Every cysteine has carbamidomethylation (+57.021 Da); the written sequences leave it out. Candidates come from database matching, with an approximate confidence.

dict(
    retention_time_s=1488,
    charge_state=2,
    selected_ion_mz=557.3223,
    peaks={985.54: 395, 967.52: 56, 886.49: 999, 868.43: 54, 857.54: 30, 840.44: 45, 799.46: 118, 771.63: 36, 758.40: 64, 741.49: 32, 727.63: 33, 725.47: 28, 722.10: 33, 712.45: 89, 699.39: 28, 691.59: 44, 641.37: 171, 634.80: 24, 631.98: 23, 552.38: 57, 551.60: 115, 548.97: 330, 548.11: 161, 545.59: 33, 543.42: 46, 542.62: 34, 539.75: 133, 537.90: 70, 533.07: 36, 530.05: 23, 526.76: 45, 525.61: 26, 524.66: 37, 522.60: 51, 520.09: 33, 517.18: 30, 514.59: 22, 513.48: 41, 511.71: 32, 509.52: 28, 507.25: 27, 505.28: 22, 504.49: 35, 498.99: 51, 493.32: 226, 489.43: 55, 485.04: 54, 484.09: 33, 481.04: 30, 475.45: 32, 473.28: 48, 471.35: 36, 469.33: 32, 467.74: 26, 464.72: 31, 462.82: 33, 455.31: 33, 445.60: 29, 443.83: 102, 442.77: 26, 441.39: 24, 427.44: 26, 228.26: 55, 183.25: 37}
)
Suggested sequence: KVSSAPRGPSK
Confidence in the match: 99%
Modified residues: none
Molecular formula: C47H84N16O15
Monoisotopic mass: 1112.6302 Da
Precursor error: -0.1 ppm
Share of listed intensity explained: 51%
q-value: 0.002
Protein's organism: Pogona vitticeps
Residues the ladder does not order: P6-K11
Marked peaks: 641.37 y(6); 712.45 y(7); 799.46 y(8); 886.49 y(9); 443.83 y(9)^2; 985.54 y(10); 493.32 y(10)^2; 228.26 b(2); 473.28 b(5); 868.43 y(9)-H2O; 455.31 b(5)-H2O; 548.11 parent-H2O^2

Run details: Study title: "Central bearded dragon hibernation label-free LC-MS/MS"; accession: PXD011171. Species: Pogona vitticeps. Proteins were subjected to digestion with trypsin. MS/MS acquired on Orbitrap Fusion Lumos. Fragment masses are of low resolution, good to about 0.5 m/z.